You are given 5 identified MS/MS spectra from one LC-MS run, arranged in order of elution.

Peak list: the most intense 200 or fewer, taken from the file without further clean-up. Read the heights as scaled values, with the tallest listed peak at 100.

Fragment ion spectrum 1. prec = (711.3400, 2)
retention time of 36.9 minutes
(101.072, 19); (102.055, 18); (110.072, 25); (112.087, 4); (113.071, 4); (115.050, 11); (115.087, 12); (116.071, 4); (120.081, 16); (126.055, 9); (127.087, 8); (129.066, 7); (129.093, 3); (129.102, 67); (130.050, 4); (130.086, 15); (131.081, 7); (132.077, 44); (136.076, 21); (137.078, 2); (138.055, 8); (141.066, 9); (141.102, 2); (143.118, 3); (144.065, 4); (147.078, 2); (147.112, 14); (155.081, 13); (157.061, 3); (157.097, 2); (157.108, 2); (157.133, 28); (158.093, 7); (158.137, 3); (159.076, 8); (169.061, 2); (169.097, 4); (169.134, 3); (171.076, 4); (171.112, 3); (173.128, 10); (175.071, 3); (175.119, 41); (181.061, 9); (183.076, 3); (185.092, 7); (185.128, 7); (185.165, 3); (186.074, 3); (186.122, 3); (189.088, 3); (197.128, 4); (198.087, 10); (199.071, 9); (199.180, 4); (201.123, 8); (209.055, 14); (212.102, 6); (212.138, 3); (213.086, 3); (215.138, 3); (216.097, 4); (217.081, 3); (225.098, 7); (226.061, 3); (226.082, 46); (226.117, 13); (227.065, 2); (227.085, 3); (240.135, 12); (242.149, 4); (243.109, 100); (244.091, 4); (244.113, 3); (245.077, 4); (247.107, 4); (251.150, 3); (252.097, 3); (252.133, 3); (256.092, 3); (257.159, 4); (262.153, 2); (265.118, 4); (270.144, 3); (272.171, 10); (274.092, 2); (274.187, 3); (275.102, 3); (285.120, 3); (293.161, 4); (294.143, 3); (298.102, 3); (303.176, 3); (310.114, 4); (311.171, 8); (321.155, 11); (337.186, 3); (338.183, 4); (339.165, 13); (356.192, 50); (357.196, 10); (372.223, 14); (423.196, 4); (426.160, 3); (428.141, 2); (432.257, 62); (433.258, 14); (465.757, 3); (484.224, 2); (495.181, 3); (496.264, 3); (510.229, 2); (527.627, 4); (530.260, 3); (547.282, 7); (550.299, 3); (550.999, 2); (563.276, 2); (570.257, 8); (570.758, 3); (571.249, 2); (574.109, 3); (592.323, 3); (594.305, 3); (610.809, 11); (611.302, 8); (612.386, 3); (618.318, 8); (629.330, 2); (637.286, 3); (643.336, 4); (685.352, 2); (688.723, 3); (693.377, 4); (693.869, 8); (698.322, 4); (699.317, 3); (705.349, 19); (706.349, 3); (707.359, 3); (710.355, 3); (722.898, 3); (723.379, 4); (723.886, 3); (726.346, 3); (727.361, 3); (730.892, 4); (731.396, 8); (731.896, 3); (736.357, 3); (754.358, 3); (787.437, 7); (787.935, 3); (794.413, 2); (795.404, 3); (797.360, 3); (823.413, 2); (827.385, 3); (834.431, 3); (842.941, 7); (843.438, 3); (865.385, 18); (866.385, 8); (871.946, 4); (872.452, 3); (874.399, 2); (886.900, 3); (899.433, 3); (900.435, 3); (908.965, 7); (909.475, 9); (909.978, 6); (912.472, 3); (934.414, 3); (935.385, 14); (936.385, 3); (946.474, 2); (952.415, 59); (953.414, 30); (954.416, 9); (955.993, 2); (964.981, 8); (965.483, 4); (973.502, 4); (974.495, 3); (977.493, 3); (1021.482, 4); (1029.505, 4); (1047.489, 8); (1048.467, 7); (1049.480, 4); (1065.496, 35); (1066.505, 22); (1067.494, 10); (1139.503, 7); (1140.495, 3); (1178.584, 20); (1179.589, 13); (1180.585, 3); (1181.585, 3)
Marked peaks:
- 175.119: y1
- 274.187: y2
- 432.257: y4
- 547.282: y5
- 618.318: y6
- 705.349: y7
- 865.385: y8
- 952.415: y9
- 1065.496: y10
- 1178.584: y11
- 243.109: b2
- 356.192: b3
- 874.399: b8
- 157.108: y1-H2O
- 158.093: y1-NH3
- 257.159: y2-NH3
- 530.260: y5-NH3
- 934.414: y9-H2O
- 935.385: y9-NH3
- 1047.489: y10-H2O
- 1048.467: y10-NH3
- 225.098: b2-H2O
- 226.082: b2-NH3
- 338.183: b3-H2O
- 339.165: b3-NH3
- 698.322: b6-H2O
- 131.081: internal-SA-CO
- 141.066: internal-SA-H2O
- 159.076: internal-SA
- 173.128: internal-LS-CO
- 201.123: internal-LS
- 242.149: internal-QL
- 244.091: internal-ADG
- 101.072: imm(Q)
- 112.087: imm(R-NH3)
- 227.085: b2-NH3+i
- 244.113: b2+i
- 357.196: b3+i
- 433.258: y4+i
- 706.349: y7+i
- 866.385: y8+i
- 936.385: y9-NH3+i
- 953.414: y9+i
- 954.416: y9+2i
- 1049.480: y10-NH3+i
- 1066.505: y10+i
- 1179.589: y11+i
- 1180.585: y11+2i
- 1181.585: y11+3i
Call: NQLLSC(+57.02)SADGTVR picked at isotope +1 (90%)
Formula: C56H97N19O22S
Calculated monoisotopic mass: 1419.6776 Da

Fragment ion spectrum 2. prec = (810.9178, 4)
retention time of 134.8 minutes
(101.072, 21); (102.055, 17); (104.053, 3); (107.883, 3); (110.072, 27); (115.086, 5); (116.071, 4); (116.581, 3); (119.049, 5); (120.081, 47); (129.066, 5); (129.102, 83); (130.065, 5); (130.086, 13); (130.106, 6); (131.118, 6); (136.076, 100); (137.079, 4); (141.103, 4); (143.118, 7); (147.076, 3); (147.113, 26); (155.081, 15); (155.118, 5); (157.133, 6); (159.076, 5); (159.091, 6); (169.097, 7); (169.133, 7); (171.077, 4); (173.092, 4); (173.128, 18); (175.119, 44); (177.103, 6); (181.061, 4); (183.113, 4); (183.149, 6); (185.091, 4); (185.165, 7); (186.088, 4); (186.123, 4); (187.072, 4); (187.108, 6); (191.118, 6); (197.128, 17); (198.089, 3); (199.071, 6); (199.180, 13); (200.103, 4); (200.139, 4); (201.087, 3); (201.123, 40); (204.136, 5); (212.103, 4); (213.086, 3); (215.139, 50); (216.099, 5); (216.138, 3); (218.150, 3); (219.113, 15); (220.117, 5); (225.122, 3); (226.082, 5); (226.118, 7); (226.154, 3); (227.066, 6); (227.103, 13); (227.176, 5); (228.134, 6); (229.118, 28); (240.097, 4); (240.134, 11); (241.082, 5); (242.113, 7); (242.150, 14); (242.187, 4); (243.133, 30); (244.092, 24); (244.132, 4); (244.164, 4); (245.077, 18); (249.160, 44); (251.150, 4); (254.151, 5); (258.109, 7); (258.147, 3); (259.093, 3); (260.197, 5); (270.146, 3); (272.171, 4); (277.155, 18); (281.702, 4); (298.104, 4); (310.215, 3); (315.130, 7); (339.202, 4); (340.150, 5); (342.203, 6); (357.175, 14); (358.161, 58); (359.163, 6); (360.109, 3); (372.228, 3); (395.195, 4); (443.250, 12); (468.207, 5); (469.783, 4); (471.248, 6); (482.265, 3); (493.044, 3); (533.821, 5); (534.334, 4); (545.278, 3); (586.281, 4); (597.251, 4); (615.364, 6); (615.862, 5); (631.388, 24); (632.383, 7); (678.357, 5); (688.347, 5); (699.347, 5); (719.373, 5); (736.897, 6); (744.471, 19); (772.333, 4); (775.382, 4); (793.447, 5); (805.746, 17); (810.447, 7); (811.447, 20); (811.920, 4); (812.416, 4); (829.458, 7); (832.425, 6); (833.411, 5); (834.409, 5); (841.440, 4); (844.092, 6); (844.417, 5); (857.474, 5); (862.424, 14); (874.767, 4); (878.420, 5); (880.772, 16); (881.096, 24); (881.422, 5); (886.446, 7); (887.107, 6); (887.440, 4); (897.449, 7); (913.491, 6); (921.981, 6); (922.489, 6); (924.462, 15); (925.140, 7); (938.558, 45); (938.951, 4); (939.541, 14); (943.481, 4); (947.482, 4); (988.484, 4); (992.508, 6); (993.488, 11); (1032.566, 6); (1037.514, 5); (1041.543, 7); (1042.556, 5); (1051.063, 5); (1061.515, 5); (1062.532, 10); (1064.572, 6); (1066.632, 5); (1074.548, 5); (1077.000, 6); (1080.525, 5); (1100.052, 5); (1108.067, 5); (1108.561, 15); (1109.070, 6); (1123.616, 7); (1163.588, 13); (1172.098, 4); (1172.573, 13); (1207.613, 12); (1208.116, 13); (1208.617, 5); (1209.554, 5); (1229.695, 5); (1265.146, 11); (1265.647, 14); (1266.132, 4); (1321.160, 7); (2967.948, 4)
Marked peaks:
- 175.119: y1
- 631.388: y6
- 744.471: y7
- 938.558: y9
- 469.783: y9^2
- 1066.632: y10
- 533.821: y10^2
- 1229.695: y11
- 615.364: y11^2
- 736.897: y13^2
- 793.447: y14^2
- 857.474: y15^2
- 921.981: y16^2
- 1108.067: y19^2
- 1172.098: y20^2
- 1207.613: y21^2
- 1265.146: y22^2
- 886.446: y23^3
- 243.133: b2
- 358.161: b3
- 471.248: b4
- 913.491: y16-NH3^2
- 1041.543: y18-H2O^2
- 1163.588: y20-NH3^2
- 225.122: b2-H2O
- 340.150: b3-H2O
- 215.139: a2
- 443.250: a4
- 240.134: internal-LSG-H2O
- 242.150: internal-GLA
- 258.147: internal-LSG
- 315.130: internal-QDA
- 342.203: internal-DLL
- 357.175: internal-LQD
- 101.072: imm(Q)
- 102.055: imm(E)
- 110.072: imm(H)
- 136.076: imm(Y)
- 137.079: imm(Y)+i
- 359.163: b3+i
- 615.862: y11^2+i
- 922.489: y16^2+i
- 1208.116: y21^2+i
- 1208.617: y21^2+2i
- 1265.647: y22^2+i
Call: LEDLLQDAQDEKEQLNEYKGHLSGLAKR (99%)
Formula: C139H226N40O49
Calculated monoisotopic mass: 3239.6422 Da

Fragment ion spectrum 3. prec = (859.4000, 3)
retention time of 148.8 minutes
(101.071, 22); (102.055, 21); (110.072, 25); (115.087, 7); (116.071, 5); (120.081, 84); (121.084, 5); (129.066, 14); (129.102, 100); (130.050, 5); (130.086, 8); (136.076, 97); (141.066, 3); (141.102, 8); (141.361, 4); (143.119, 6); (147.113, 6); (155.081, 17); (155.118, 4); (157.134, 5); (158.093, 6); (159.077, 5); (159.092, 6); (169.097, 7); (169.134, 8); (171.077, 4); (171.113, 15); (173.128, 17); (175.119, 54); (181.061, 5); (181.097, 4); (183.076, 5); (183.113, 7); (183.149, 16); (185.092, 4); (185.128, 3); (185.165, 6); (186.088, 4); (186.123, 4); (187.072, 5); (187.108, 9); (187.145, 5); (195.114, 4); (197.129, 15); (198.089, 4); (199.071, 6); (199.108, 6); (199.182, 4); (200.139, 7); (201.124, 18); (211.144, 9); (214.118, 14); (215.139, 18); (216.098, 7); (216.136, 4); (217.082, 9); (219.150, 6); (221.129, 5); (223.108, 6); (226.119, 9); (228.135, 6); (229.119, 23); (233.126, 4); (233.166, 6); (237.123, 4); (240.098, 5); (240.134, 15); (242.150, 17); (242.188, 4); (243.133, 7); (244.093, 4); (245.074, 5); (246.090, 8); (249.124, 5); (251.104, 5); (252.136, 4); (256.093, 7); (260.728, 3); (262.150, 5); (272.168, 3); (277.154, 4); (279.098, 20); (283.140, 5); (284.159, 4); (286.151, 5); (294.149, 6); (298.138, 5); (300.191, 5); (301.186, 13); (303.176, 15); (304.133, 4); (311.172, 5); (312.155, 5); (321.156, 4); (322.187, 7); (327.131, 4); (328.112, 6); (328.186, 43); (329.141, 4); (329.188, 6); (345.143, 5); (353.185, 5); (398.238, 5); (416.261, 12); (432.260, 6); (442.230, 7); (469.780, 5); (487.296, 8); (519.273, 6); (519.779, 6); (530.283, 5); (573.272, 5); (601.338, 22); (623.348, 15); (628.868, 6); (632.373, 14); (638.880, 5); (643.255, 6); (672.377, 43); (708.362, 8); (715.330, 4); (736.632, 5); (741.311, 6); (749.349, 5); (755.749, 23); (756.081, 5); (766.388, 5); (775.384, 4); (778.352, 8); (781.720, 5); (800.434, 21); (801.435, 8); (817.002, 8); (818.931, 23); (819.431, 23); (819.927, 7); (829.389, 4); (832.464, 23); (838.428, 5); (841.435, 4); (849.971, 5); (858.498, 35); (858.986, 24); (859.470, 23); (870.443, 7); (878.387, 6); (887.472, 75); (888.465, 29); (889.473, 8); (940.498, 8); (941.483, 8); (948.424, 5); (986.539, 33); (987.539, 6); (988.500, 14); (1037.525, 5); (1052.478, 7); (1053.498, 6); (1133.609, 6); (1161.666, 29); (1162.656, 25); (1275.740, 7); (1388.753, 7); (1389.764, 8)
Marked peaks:
- 175.119: y1
- 303.176: y2
- 416.261: y3
- 487.296: y4
- 601.338: y5
- 672.377: y6
- 800.434: y7
- 887.472: y8
- 986.539: y9
- 1133.609: y10
- 279.098: b2
- 283.140: b5^2
- 158.093: y1-NH3
- 286.151: y2-NH3
- 870.443: y8-NH3
- 251.104: a2
- 101.071: imm(Q)
- 102.055: imm(E)
- 120.081: imm(F)
- 136.076: imm(Y)
- 121.084: imm(F)+i
- 801.435: y7+i
- 987.539: y9+i
Call: YDASKGM(+15.99)ESLEDTFVSQANALQR (99%)
Formula: C108H170N30O41S
Calculated monoisotopic mass: 2575.1860 Da

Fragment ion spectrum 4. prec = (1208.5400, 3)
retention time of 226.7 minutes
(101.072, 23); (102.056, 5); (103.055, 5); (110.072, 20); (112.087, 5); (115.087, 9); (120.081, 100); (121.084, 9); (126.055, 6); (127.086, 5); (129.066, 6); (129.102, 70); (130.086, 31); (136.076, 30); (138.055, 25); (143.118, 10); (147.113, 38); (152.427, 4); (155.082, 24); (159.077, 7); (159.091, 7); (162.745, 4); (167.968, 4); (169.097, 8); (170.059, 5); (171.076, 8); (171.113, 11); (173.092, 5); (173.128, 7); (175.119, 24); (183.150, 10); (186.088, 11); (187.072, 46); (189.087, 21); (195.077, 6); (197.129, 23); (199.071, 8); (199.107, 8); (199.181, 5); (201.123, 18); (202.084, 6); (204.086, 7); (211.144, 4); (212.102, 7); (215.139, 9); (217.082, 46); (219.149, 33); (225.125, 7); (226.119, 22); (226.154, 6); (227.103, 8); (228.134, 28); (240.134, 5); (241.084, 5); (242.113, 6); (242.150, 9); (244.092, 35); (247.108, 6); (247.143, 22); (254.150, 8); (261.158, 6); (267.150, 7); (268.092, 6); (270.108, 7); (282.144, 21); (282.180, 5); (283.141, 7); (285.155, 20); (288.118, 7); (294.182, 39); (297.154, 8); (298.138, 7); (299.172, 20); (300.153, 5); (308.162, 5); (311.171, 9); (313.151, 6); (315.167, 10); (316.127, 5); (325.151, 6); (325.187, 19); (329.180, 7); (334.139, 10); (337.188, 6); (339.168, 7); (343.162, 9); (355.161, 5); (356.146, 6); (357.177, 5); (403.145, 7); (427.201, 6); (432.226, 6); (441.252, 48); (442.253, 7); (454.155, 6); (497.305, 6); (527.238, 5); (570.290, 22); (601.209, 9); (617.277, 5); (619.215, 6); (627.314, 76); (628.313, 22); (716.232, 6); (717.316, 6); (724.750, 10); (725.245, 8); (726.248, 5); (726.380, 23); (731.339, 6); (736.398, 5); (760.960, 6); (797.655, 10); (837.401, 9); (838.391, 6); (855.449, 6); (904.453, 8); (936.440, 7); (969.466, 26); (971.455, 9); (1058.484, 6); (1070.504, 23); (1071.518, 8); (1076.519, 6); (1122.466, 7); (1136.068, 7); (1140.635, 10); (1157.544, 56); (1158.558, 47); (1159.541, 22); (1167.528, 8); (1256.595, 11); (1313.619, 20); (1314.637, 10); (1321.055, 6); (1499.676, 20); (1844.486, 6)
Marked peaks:
- 147.113: y1
- 294.182: y2
- 441.252: y3
- 570.290: y4
- 627.314: y5
- 726.380: y6
- 969.466: y8
- 1070.504: y9
- 1157.544: y10
- 1256.595: y11
- 1313.619: y12
- 1499.676: y14
- 217.082: b2
- 288.118: b3
- 403.145: b4
- 619.215: b6
- 129.102: y1-H2O
- 130.086: y1-NH3
- 837.401: y7-NH3
- 527.238: y9-NH3^2
- 199.071: b2-H2O
- 270.108: b3-H2O
- 601.209: b6-H2O
- 189.087: a2
- 143.118: internal-GL-CO
- 159.077: internal-DA-CO
- 171.113: internal-GL
- 186.088: internal-QG
- 187.072: internal-DA
- 197.129: internal-TI-H2O
- 215.139: internal-TI
- 219.149: internal-FV-CO
- 228.134: internal-VQ
- 244.092: internal-DQ
- 247.143: internal-FV
- 261.158: internal-IF
- 282.144: internal-LGE-H2O
- 285.155: internal-VQG
- 299.172: internal-QGL
- 300.153: internal-LGE
- 311.171: internal-NTI-H2O
- 316.127: internal-GEF-H2O
- 329.180: internal-NTI
- 334.139: internal-GEF
- 343.162: internal-DQV
- 357.177: internal-GLGE
- 432.226: internal-FVQG
- 101.072: imm(Q)
- 102.056: imm(E)
- 120.081: imm(F)
- 121.084: imm(F)+i
- 442.253: y3+i
- 628.313: y5+i
- 1158.558: y10+i
Call: TDADSESDNSDNNTIFVQGLGEGVSTDQVGEFFK picked at isotope +1 (85%)
Formula: C152H228N40O63
Calculated monoisotopic mass: 3621.5867 Da

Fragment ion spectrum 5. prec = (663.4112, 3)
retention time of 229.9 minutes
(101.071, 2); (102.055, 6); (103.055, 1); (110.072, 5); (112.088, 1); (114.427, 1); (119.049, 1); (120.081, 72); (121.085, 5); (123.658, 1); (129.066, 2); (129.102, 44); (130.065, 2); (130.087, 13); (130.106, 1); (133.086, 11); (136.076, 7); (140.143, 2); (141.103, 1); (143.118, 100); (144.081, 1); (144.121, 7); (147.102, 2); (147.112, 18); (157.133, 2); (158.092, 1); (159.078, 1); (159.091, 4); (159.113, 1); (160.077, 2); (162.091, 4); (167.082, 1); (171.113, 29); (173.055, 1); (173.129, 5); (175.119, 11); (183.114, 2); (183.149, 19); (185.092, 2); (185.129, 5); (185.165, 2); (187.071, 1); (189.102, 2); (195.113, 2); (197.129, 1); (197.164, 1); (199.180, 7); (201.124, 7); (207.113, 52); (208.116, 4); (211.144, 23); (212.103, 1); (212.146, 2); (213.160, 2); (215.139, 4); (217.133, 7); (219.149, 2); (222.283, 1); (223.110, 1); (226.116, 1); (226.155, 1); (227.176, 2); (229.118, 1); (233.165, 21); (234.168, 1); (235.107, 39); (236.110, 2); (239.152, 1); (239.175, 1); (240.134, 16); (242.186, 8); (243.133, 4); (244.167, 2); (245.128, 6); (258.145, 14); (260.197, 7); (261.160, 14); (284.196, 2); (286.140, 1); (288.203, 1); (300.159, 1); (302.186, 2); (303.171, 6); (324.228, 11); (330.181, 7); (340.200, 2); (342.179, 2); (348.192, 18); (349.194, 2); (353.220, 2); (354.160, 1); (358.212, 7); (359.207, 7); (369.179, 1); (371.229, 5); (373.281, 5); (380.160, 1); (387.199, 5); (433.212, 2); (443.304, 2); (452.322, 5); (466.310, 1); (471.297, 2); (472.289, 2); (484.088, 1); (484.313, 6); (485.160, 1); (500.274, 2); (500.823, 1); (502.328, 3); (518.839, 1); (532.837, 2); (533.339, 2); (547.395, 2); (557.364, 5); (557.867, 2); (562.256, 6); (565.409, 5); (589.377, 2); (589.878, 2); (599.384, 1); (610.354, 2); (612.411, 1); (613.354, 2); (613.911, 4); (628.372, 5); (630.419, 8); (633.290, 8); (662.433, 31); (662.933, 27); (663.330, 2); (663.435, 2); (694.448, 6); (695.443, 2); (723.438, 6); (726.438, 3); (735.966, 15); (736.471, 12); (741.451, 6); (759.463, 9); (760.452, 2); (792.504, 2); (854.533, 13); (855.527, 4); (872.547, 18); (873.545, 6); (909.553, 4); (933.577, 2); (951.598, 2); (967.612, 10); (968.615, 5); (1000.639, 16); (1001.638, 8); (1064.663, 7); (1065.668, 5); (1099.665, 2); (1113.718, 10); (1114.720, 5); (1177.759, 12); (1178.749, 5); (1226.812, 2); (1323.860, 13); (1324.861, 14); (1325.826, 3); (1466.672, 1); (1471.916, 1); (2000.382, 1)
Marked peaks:
- 147.112: y1
- 260.197: y2
- 373.281: y3
- 502.328: y4
- 630.419: y5
- 759.463: y6
- 872.547: y7
- 1000.639: y8
- 500.823: y8^2
- 1113.718: y9
- 557.364: y9^2
- 1226.812: y10
- 613.911: y10^2
- 1323.860: y11
- 735.966: y12^2
- 792.504: y13^2
- 909.553: y15^2
- 171.113: b2
- 258.145: b3
- 129.102: y1-H2O
- 130.087: y1-NH3
- 242.186: y2-H2O
- 484.313: y4-H2O
- 612.411: y5-H2O
- 741.451: y6-H2O
- 371.229: y6-H2O^2
- 854.533: y7-H2O
- 240.134: b3-H2O
- 387.199: b4-H2O
- 1099.665: b10-NH3
- 143.118: a2
- 173.129: internal-LS-CO
- 183.114: internal-LS-H2O
- 183.149: internal-PL-CO
- 199.180: internal-LL-CO
- 201.124: internal-LS
- 207.113: internal-SF-CO
- 211.144: internal-PL
- 215.139: internal-LE-CO
- 217.133: internal-FP-CO
- 227.176: internal-LL
- 233.165: internal-FL-CO
- 235.107: internal-SF
- 243.133: internal-LE
- 245.128: internal-FP
- 261.160: internal-FL
- 324.228: internal-PLL
- 330.181: internal-LSF-H2O
- 348.192: internal-LSF
- 358.212: internal-LFP
- 452.322: internal-PLLK
- 471.297: internal-LFPL
- 500.274: internal-LEKE
- 565.409: internal-PLLKL
- 694.448: internal-PLLKLE
- 102.055: imm(E)
- 120.081: imm(F)
- 121.085: imm(F)+i
- 130.106: y1-H2O+i
- 144.121: a2+i
- 208.116: internal-SF-CO+i
- 212.146: internal-PL+i
- 234.168: internal-FL-CO+i
- 236.110: internal-SF+i
- 349.194: internal-LSF+i
- 557.867: y9^2+i
- 736.471: y12^2+i
- 873.545: y7+i
- 1001.638: y8+i
- 1114.720: y9+i
- 1324.861: y11+i
Call: GLSFLFPLLKLEKELLK (99%)
Formula: C98H162N20O23
Calculated monoisotopic mass: 1987.2122 Da

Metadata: Taxonomy: Homo sapiens. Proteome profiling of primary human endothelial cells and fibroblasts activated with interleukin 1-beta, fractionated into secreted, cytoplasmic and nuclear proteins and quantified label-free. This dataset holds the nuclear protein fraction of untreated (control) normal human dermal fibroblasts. Recorded for this sample: material: primary fibroblasts; treatment: untreated control; extract: nuclear protein fraction; method: LC-MS/MS Q Exactive, data-dependent, label-free. The peptides result from digestion with trypsin. MS2 fragmentation method: HCD.